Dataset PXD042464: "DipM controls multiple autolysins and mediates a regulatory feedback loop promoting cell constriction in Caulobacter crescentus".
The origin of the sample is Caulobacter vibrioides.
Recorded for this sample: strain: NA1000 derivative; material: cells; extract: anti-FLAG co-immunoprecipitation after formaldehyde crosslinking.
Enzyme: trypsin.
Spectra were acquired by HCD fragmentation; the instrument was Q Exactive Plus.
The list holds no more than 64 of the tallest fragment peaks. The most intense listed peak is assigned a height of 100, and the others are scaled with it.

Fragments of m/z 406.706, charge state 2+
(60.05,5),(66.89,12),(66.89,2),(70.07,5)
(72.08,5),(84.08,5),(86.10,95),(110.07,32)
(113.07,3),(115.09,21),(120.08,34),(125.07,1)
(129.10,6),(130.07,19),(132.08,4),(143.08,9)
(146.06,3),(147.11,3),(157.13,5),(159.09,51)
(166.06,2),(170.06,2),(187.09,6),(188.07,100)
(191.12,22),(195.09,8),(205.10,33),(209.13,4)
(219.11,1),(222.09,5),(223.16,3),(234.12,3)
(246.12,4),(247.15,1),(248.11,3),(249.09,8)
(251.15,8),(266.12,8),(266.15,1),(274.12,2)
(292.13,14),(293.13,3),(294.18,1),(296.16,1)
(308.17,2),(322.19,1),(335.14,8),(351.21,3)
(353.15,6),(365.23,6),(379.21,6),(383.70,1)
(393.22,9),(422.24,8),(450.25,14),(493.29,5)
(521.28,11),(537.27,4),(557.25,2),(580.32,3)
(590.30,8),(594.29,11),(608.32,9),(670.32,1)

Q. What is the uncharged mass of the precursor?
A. Multiplying (m/z − 1.00728) by 2 gives a neutral mass of 811.397 Da.

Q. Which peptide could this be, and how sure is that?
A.
1) AAIHGASW (confidence 99%)

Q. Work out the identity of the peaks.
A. 60.05 S immonium | 86.10 L/I immonium | 110.07 H immonium | 115.09 a2 | 125.07 b2-H2O | 143.08 b2 | 159.09 W immonium | 187.09 y1-H2O | 195.09 int(HG) | 205.10 y1 | 223.16 int(IH-CO) | 251.15 int(IH) | 266.12 int(HGA) | 274.12 y2-H2O | 292.13 y2 | 308.17 int(IHG) | 322.19 int(AIH) | 353.15 int(HGAS) | 365.23 a4 | 379.21 int(AIHG) | 393.22 b4 | 450.25 b5 | 493.29 a6 | 521.28 b6 | 557.25 y5 | 580.32 a7 | 590.30 b7-H2O | 608.32 b7 | 670.32 y6

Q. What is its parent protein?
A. Killing protein CdzD (cdzD, A0A0H3J1I9), residues 39 to 46.